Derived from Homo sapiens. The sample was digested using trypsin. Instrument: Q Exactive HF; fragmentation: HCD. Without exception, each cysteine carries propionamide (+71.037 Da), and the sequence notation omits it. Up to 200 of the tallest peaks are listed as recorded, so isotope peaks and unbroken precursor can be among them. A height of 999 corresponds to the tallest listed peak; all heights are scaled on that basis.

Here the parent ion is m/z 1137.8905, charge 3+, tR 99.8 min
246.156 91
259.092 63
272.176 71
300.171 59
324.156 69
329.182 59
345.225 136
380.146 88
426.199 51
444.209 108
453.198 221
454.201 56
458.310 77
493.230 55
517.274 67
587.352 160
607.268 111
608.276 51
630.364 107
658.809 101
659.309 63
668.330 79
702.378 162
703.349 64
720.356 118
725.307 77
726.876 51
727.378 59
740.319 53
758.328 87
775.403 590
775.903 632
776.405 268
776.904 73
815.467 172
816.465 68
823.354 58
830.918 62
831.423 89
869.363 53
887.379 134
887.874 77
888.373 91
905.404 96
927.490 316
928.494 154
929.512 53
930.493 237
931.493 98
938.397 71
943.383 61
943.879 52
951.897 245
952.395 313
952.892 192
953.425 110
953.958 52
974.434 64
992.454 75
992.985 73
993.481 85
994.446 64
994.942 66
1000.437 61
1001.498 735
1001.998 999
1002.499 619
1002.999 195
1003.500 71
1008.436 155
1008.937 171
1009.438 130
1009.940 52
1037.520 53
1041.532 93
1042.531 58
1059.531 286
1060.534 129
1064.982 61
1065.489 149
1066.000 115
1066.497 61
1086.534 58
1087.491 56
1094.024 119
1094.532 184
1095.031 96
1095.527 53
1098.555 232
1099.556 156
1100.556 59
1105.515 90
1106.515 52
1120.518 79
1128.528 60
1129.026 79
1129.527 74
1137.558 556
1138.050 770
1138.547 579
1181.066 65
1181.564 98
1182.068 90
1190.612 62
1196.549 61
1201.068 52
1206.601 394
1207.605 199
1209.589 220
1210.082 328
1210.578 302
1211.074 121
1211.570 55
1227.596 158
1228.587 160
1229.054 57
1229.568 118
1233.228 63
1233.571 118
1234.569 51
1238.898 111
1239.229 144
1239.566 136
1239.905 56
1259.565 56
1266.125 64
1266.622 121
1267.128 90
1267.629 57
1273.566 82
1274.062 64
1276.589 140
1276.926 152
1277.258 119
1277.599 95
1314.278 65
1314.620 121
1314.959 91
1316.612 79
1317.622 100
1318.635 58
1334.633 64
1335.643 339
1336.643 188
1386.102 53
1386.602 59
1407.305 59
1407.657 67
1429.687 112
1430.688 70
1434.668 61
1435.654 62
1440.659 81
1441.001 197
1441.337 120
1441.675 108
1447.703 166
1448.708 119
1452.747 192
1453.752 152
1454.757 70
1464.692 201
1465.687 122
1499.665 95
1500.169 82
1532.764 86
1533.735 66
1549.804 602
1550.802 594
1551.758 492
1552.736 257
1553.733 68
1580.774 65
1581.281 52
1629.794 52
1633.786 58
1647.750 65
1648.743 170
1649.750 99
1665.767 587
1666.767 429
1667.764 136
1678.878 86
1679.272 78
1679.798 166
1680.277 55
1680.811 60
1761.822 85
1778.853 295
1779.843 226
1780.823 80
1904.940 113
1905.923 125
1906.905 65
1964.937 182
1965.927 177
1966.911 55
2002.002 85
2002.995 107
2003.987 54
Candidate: EEGKENAFSLGATLWINSEEFEDLDEIVAR
Posterior probability: 90%
Other contenders: none in contention
Formula: C150H227N37O54
Calculated monoisotopic mass: 3410.6154 Da
Explained intensity: 29%
Cleavages seen: 20 of 29
Protein match: Transcription elongation factor SPT6 (SUPT6H, Q7KZ85)
Protein positions: 1385-1414
Stretches of unproven order: G3-K4, E5-A7, S9-L10, G11-T13, N17-S18, A29-R30
Fragment ions:
m/z 246.156: y2
m/z 259.092: b2
m/z 329.182: int(SLGA)
m/z 345.225: y3
m/z 426.199: b4-H2O
m/z 444.209: b4
m/z 453.198: b8++
m/z 458.310: y4
m/z 587.352: y5
m/z 658.809: b13-H2O++
m/z 659.309: b13-H2O++ 13C
m/z 668.330: y11++
m/z 702.378: y6
m/z 740.319: b7-H2O
m/z 758.328: b7
m/z 815.467: y7
m/z 816.465: y7 13C
m/z 887.379: b8-H2O
m/z 905.404: b8
m/z 930.493: y8
m/z 931.493: y8 13C
m/z 974.434: b9-H2O
m/z 1041.532: y9-H2O
m/z 1042.531: y9-H2O 13C
m/z 1059.531: y9
m/z 1060.534: y9 13C
m/z 1087.491: b10-H2O
m/z 1094.532: b20-H2O++
m/z 1095.031: b20-H2O++ 13C
m/z 1095.527: b20-H2O++ 13C2
m/z 1105.515: b10
m/z 1106.515: b10 13C
m/z 1206.601: y10
m/z 1207.605: y10 13C
m/z 1316.612: b13-H2O
m/z 1317.622: b13-H2O 13C
m/z 1318.635: b13-H2O 13C2
m/z 1334.633: b13
m/z 1335.643: y11
m/z 1336.643: y11 13C
m/z 1429.687: b14-H2O
m/z 1430.688: b14-H2O 13C
m/z 1447.703: b14
m/z 1448.708: b14 13C
m/z 1464.692: y12
m/z 1465.687: y12 13C
m/z 1633.786: b15
m/z 1647.750: y14-H2O
m/z 1648.743: y14-NH3
m/z 1649.750: y14-NH3 13C
m/z 1665.767: y14
m/z 1666.767: y14 13C
m/z 1667.764: y14 13C2
m/z 1761.822: y15-NH3
m/z 1778.853: y15
m/z 1779.843: y15 13C
m/z 1964.937: y16
m/z 1965.927: y16 13C